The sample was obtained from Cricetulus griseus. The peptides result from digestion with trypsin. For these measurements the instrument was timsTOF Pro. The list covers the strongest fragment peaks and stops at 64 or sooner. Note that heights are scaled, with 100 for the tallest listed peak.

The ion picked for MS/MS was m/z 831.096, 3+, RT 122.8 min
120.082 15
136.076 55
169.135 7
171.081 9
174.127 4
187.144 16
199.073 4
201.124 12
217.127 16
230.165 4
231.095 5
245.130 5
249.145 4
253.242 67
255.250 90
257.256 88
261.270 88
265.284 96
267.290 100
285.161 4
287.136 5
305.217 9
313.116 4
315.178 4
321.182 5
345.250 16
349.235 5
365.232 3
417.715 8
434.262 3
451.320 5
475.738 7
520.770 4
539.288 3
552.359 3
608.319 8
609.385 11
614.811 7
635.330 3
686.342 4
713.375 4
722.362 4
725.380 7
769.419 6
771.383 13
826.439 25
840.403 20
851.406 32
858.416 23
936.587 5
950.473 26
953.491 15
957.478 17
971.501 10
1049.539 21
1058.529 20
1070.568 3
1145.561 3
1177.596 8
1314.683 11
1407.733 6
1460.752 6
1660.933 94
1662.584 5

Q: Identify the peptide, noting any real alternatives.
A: (tmtpro)-ENSSEVVQPFLMGC(cam)GTK(tmtpro) (prob. 99%)

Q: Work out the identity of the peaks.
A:
immonium F	120.082
b1+	434.262
y1+	451.320
y2+	552.359
y3+	609.385
b3+	635.330
b4+	722.362
y4+	769.419
y5+	826.439
b5+	851.406
b6+	950.473
y6+	957.478
b7+	1049.539
y7+	1070.568
b8+	1177.596
y9+	1314.683

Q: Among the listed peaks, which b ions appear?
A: b1, b3, b4, b5, b6, b7 and b8.

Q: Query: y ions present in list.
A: y1, y2, y3, y4, y5, y6, y7 and y9.